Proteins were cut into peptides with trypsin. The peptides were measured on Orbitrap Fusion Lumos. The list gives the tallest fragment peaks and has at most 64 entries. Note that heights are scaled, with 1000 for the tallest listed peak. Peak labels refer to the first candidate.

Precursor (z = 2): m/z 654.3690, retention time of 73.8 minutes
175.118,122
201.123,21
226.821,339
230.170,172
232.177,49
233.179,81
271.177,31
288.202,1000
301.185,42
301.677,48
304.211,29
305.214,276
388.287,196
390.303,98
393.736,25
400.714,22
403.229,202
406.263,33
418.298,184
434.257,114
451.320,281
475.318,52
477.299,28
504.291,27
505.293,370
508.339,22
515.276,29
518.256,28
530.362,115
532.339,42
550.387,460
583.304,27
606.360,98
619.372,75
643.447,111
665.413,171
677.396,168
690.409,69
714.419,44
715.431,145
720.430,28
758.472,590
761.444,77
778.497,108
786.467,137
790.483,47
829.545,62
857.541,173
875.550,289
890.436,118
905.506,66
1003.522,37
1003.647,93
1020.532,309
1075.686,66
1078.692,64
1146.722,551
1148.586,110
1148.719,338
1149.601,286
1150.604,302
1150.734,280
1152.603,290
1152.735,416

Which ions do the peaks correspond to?
288.202: y2, 1020.532: b7, 305.214: whole tag, 403.229: y3, 418.298: b1, 677.396: b4, 175.118: y1, 890.436: y8, 390.303: a1, 606.360: b3, 905.506: b6, 475.318: b2, 790.483: b5, 271.177: y2-NH3, 518.256: y4

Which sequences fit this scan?
[TMTpro]-IGMAIDDLR
Match probability: 99%

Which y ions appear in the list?
y1, y2, y3, y4 and y8.

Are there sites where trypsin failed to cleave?
Zero.

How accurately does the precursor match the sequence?
The deviation from the calculated m/z of 654.3693 is -0.4 ppm.

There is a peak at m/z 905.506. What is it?
The peak at m/z 905.506 comes from b6, that is, the first 6 residues (IGMAID), charge 1+.